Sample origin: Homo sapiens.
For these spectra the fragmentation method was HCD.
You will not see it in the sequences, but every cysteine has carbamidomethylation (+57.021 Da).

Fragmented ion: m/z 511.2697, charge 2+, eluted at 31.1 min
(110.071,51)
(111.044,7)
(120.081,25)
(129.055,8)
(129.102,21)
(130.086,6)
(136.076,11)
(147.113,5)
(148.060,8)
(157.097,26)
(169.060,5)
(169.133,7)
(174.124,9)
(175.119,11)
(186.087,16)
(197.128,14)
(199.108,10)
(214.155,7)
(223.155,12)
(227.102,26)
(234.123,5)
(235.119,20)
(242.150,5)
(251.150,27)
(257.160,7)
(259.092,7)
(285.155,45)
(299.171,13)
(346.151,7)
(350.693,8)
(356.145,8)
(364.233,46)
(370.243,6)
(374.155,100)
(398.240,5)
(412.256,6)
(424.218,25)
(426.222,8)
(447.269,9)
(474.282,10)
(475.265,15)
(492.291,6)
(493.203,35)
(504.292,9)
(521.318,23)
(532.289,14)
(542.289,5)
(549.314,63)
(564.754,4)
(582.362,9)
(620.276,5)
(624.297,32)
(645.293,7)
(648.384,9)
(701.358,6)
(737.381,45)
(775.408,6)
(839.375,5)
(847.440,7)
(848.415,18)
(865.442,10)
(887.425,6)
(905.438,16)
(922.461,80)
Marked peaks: 148.060 [y1], 374.155 [y3], 624.297 [y5], 737.381 [y6], 865.442 [y7], 922.461 [y8], 157.097 [b2], 285.155 [b3], 398.240 [b4], 648.384 [b6], 259.092 [y2-18], 356.145 [y3-18], 493.203 [y4-18], 848.415 [y7-17], 424.218 [y7-18^2], 905.438 [y8-17], 129.102 [a2], 257.160 [a3], 370.243 [a4], 186.087 [int(GQ)], 199.108 [int(PE-28)], 214.155 [int(QI-28)], 223.155 [int(LH-28)], 227.102 [int(PE)], 235.119 [int(HP)], 242.150 [int(QI)], 251.150 [int(LH)], 299.171 [int(GQI)], 364.233 [int(ILH)], 412.256 [int(GQIL)], 492.291 [int(QILH)], 110.071 [Imm-H]
Peptide matches:
#1 VGQILHPEE (99%)
Modifications: none
Precursor error: +0.8 ppm
Protein match: Porphobilinogen deaminase (HMBS, P08397)
Location: 202-210
Order not fixed by the main ion series: L5-H6, P7-E8